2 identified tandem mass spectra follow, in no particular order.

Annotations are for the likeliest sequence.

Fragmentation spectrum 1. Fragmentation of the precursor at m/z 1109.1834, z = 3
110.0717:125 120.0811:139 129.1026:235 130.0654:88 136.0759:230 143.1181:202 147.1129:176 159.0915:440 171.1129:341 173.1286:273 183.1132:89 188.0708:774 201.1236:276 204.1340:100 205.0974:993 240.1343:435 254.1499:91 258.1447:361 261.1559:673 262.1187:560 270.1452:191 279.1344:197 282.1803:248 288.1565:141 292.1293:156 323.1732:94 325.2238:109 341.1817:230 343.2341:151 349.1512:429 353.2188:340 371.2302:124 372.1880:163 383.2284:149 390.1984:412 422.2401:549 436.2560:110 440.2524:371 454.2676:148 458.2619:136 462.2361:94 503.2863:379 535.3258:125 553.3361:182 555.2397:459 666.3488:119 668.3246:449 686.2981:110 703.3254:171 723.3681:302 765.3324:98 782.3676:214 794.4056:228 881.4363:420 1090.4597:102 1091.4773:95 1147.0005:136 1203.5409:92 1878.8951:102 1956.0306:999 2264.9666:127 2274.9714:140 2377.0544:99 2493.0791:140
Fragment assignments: y1 at 147.1129 | y2 at 204.1340 | y3 at 261.1559 | y4 at 390.1984 | y5 at 503.2863 | y6 at 666.3488 | y7 at 723.3681 | y8 at 794.4056 | b3 at 282.1803 | y1-H2O at 129.1026 | y4-H2O at 372.1880 | F immonium at 120.0811 | Y immonium at 136.0759
Rank 1: APILSDSSC[+57.0215]KSAYPGQITSNM[+15.9949]FC[+57.0215]AGYLEGGK (prob. 0.85) or APILSDSSC[+57.0215]KSAYP[+15.9949]GQITSNMFC[+57.0215]AGYLEGGK (prob. 0.05)
Localization is not certain.
PTMs: carbamidomethylation on C9, oxidation on M21 and carbamidomethylation on C23; Precursor mass error: +5.5 ppm

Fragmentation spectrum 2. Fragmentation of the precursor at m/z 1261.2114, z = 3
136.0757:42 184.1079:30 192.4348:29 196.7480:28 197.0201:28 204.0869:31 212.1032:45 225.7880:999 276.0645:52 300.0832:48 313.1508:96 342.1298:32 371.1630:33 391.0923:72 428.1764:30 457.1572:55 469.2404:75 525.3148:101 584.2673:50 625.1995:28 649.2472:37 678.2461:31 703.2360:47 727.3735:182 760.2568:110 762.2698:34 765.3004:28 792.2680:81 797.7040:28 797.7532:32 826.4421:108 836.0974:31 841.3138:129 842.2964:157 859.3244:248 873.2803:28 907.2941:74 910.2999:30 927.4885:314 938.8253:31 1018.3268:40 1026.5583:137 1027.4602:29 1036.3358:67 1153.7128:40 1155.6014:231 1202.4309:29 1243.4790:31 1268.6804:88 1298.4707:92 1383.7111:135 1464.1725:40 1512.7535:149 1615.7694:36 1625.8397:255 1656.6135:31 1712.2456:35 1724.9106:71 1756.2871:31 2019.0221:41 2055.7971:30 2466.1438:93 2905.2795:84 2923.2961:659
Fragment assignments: y4 at 525.3148 | y6 at 727.3735 | y7 at 826.4421 | y8 at 927.4885 | y9 at 1026.5583 | y10 at 1155.6014 | y11 at 1268.6804 | y12 at 1383.7111 | y13 at 1512.7535 | y14 at 1625.8397 | y15 at 1724.9106 | y25 at 2923.2961 | b2 at 276.0645 | b3 at 391.0923 | b6 at 703.2360 | b7 at 760.2568 | b8 at 859.3244 | y25-H2O at 2905.2795 | b8-H2O at 841.3138 | b8-NH3 at 842.2964 | internal PN-CO at 184.1079 | internal PN at 212.1032 | internal PNT at 313.1508 | internal PDE at 342.1298 | internal DPNT at 428.1764 | internal PDED at 457.1572 | internal PNTGV at 469.2404 | Y immonium at 136.0757
Rank 1: DC[+57.0215]DPNTGVPDEDGYDDEYVLEDLEVTVSDHIQK (prob. 0.99)
PTMs: carbamidomethylation on C2; Precursor mass error: +0.4 ppm

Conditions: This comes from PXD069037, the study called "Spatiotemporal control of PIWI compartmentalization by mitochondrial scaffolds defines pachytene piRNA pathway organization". The study asks how the mitochondrial scaffold protein ASZ1 organises pachytene piRNA biogenesis. ASZ1 was immunoprecipitated from adult wild-type mouse testes, with rabbit IgG as the control, and co-purifying proteins were identified by mass spectrometry. Digestion protease: trypsin. Data were collected on Q Exactive. Processing: isotope clusters collapsed and converted to charge 1; other peaks left as measured.